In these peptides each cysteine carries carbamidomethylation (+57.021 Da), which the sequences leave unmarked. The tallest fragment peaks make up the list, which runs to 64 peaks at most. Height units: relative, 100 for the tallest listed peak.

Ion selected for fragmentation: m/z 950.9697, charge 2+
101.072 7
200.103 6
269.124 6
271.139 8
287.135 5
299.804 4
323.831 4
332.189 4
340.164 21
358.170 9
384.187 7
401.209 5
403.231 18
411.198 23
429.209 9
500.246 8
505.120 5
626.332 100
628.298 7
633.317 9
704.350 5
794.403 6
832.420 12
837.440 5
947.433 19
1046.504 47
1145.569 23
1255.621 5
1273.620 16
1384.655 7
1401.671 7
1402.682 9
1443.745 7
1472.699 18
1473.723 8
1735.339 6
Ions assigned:
m/z 332.189: y3
m/z 403.231: y4
m/z 633.317: y6
m/z 704.350: y7
m/z 832.420: y8
m/z 947.433: y9
m/z 1046.504: y10
m/z 1145.569: y11
m/z 1273.620: y12
m/z 1401.671: y13
m/z 1472.699: y14
m/z 287.135: b4
m/z 358.170: b5
m/z 429.209: b6
m/z 500.246: b7
m/z 628.298: b8
m/z 1255.621: y12-18
m/z 1384.655: y13-17
m/z 269.124: b4-18
m/z 340.164: b5-18
m/z 411.198: b6-18
m/z 401.209: a6
m/z 200.103: int(AQ)
m/z 271.139: int(AAQ)
m/z 101.072: immonium Q
m/z 1402.682: y13 M+1
Possible sequences:
  SAAGAAAQQVVDQATEAGQK (99%)
Modified residues: none | Chemical formula: C77H129N25O31 | Bonds covered: 13 of 19 | Taxon: Homo sapiens | Residues whose order the peaks leave open: S1-G4, T15-E16, G18-K20

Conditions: Organism: Homo sapiens. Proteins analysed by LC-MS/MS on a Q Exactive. Experimental condition: method: Q Exactive, LC-MS/MS. The technique used to fragment the peptides was HCD.